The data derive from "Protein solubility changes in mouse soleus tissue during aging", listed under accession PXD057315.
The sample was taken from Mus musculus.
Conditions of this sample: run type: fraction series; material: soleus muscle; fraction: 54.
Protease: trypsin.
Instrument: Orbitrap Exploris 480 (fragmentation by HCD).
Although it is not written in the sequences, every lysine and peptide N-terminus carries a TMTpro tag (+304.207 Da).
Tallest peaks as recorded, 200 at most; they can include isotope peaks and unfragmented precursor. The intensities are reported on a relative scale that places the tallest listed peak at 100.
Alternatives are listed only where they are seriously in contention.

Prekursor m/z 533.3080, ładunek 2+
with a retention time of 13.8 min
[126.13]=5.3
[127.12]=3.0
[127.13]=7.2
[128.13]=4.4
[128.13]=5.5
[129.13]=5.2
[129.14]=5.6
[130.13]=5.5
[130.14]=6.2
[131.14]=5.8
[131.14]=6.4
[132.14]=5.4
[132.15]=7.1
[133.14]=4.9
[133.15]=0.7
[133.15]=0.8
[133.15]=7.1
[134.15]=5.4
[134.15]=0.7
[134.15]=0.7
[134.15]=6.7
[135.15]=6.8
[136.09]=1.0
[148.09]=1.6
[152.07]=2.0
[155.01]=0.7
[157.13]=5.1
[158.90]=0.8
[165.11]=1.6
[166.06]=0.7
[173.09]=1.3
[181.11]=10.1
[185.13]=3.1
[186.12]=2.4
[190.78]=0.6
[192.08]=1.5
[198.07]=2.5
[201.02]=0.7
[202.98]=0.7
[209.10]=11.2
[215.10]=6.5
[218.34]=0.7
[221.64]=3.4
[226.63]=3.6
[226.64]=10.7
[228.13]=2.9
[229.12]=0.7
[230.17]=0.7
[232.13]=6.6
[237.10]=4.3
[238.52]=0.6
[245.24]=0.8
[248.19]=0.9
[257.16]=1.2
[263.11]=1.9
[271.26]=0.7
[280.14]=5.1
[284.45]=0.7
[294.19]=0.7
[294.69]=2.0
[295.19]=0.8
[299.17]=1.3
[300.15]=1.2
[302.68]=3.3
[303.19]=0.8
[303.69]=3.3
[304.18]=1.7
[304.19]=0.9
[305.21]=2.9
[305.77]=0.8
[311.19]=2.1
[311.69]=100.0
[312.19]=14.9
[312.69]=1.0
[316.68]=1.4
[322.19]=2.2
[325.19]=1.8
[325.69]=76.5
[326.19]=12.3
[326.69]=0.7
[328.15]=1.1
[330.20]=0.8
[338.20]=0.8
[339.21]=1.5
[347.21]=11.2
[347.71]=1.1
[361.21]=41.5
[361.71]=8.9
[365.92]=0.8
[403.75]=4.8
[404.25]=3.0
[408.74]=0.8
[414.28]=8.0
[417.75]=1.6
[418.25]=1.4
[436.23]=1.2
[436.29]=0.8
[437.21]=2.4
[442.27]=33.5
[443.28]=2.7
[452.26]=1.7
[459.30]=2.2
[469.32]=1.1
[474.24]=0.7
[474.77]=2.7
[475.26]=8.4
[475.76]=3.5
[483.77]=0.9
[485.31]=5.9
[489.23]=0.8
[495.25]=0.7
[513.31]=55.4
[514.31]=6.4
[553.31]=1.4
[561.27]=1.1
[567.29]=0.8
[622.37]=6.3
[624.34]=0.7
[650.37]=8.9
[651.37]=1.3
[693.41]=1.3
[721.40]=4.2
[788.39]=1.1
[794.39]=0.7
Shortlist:
- HAHAINV	99%
Molecular formula: C41[13C]7H77N13[15N]2O12; Calculated monoisotopic mass: 1064.6052 Da; Explained intensity: 47%; Bonds covered: 6 of 6; Species: Mus musculus; Order taken from the database: none
Ions assigned:
126.13	reporter
127.12	reporter
127.13	reporter
128.13	reporter
128.13	reporter
129.13	reporter
129.14	reporter
130.13	reporter
130.14	reporter
131.14	reporter
131.14	reporter
132.14	reporter
132.15	reporter
133.14	reporter
133.15	reporter
133.15	reporter
133.15	reporter
134.15	reporter
134.15	reporter
134.15	reporter
134.15	reporter
135.15	reporter
215.10	y2-NH3+
232.13	y2+
280.14	int AHA
299.17	int AIN
305.21	tag ion
322.19	int HAI
361.21	b4++
361.71	b4++ iso1
408.74	b5-H2O++
414.28	a1+
417.75	b5++
418.25	b5++ iso1
436.23	int HAIN
442.27	b1+
443.28	b1+ iso1
474.77	b6++
485.31	a2+
513.31	b2+
514.31	b2+ iso1
553.31	y5+
622.37	a3+
624.34	y6+
650.37	b3+
651.37	b3+ iso1
693.41	a4+
721.40	b4+